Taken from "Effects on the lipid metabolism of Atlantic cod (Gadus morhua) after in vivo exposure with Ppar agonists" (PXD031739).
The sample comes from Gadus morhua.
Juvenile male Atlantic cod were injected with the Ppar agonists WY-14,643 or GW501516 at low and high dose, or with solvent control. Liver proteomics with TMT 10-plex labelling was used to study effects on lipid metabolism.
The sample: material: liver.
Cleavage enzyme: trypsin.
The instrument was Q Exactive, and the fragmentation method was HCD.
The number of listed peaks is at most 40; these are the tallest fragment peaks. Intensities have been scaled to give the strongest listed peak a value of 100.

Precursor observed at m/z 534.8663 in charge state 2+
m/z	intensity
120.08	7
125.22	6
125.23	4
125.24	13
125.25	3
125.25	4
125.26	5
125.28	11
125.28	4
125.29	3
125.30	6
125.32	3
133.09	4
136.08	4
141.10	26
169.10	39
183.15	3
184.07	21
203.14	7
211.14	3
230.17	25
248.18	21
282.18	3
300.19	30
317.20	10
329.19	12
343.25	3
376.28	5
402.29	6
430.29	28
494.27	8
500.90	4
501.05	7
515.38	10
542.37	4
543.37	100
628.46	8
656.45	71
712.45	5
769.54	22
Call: (tmt)-SLLILPAL
Probability correct: 0.99
Alternative assignments: none in contention
Chemical formula: C49[13C]4H94N9[15N]O12
Explained intensity: 70%
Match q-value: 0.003
Precursor neutral mass: 1067.718 Da
Peptide ends: one end was not made by the enzyme
Stretches of unproven order: A7-L8
Peak identities: int(PA-CO) at 141.10, int(PA) at 169.10, int(LP-CO) at 183.15, y2 at 203.14, int(LP) at 211.14, intact tag at 230.17, y3-H2O at 282.18, y3 at 300.19, b1 at 317.20, a2 at 402.29, b2 at 430.29, a3 at 515.38, b3 at 543.37, a4 at 628.46, b4 at 656.45, b5 at 769.54